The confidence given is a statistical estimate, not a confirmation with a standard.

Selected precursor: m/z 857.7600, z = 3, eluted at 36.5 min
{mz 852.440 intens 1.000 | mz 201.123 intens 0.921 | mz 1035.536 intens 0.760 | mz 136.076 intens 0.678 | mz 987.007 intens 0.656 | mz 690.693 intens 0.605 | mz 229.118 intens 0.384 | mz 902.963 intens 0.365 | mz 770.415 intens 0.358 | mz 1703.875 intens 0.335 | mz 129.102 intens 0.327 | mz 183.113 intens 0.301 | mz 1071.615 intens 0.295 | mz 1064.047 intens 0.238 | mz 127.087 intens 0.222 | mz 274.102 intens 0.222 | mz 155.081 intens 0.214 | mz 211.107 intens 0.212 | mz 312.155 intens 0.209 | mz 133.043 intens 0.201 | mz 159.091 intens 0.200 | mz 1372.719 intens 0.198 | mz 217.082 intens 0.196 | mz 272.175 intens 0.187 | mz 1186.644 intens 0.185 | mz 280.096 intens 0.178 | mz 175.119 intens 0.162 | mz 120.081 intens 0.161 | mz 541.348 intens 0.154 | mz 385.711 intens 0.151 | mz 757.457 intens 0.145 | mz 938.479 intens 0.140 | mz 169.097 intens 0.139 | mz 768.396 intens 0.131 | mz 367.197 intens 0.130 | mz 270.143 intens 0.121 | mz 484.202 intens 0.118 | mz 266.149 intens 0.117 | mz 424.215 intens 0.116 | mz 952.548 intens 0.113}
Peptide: EVTDGPPATPAYWDGEKEVLAVAR
ID confidence: very strong, 99%
PTMs: none; Theoretical neutral mass: 2570.2653 Da; Precursor mass error: -2.8 ppm; Explained intensity: 75%; Bonds covered: 13 of 23; Precursor neutral mass: 2570.258 Da; Order taken from the database: E1-V2, T3-D4, P10-A11, G15-K17, E18-A23
Fragment ions: y15++ (852.440), a2 (201.123), y19++ (1035.536), immonium Y (136.076), y18++ (987.007), b2 (229.118), y16++ (902.963), y15 (1703.875), y10 (1071.615), y20++ (1064.047), int(GP-CO) (127.087), int(TDG) (274.102), int(GP) (155.081), b2-H2O (211.107), b3-H2O (312.155), immonium W (159.091), y12 (1372.719), int(TD) (217.082), y11 (1186.644), y1 (175.119), y7 (757.457), y17++ (938.479), int(PA) (169.097), y13++ (768.396), int(PPAT) (367.197), int(PAT) (270.143), b5-H2O (484.202), int(PPA) (266.149)

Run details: This sample is of Homo sapiens origin. Method used for fragmentation: HCD.